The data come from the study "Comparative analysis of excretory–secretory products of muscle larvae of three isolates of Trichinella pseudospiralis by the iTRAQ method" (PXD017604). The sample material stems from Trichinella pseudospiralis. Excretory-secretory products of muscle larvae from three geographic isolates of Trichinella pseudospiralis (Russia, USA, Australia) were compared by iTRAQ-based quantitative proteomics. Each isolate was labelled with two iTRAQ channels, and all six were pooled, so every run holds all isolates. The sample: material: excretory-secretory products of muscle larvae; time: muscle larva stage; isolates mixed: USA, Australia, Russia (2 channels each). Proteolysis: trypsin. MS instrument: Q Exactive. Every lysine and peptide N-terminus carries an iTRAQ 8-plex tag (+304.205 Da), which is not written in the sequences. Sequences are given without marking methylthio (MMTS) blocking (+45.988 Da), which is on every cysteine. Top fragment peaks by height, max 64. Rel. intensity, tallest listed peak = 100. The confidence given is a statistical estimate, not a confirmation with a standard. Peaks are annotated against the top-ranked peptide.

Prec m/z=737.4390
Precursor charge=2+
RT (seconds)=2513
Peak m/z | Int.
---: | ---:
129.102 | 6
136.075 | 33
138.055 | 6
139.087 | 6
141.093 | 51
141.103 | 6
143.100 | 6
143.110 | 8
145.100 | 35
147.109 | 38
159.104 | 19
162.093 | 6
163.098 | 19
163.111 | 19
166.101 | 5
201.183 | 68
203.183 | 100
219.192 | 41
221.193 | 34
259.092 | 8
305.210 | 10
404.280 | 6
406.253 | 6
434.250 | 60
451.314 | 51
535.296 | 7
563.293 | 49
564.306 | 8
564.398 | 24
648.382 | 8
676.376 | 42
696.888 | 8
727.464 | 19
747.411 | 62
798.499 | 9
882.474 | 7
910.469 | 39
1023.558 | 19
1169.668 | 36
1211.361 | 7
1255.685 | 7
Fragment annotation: {"451.31": "y1", "564.40": "y2", "727.46": "y3", "798.50": "y4", "434.25": "b1", "563.29": "b2", "676.38": "b3", "747.41": "b4", "910.47": "b5", "1023.56": "b6", "406.25": "a1", "535.30": "a2", "648.38": "a3", "882.47": "a5", "136.08": "immonium Y", "305.21": "intact tag"}
Peptide candidates:
1. EELAYLK (prob. 99%)
Matched intensity: 45%; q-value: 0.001; Order not fixed by the main ion series: none